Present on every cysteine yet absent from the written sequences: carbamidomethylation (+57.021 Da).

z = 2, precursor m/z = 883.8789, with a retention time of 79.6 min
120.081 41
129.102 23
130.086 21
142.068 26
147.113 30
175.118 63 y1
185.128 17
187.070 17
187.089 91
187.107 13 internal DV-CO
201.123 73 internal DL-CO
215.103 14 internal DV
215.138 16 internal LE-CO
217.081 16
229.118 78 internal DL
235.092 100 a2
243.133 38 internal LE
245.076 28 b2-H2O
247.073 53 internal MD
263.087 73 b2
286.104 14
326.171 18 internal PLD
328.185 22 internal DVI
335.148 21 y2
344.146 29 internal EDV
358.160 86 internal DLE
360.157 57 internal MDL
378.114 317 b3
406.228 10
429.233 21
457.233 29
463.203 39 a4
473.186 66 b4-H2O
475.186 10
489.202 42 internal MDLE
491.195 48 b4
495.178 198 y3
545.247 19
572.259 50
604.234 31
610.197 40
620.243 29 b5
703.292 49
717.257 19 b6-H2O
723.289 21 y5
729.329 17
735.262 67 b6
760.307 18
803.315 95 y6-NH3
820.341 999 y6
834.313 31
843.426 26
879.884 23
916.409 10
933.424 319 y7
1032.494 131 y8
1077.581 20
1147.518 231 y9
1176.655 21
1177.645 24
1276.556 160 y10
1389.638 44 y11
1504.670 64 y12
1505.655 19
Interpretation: MMDLEDVIPLDCCR - 99%
Modifications: only the fixed ones; Formula: C71H119N19O25S4; Monoisotopic mass: 1765.7507 Da; Mass error: -4.2 ppm; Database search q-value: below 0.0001; Protein: Ubiquitin carboxyl-terminal hydrolase 47 (Usp47, Q8BY87); Protein positions: 644-657; Species: Mus musculus; Observed mass: 1765.743 Da

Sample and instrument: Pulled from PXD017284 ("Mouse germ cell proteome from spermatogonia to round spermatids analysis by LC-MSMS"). The sample was taken from Mus musculus. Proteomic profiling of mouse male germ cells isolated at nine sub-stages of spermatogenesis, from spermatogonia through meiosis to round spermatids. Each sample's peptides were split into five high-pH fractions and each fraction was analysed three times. Recorded for this sample: material: male germ cells; time: round spermatids; fraction: fraction 1. The sample was digested using trypsin. The fragmentation method was HCD, and the measurements were made on Q Exactive HF.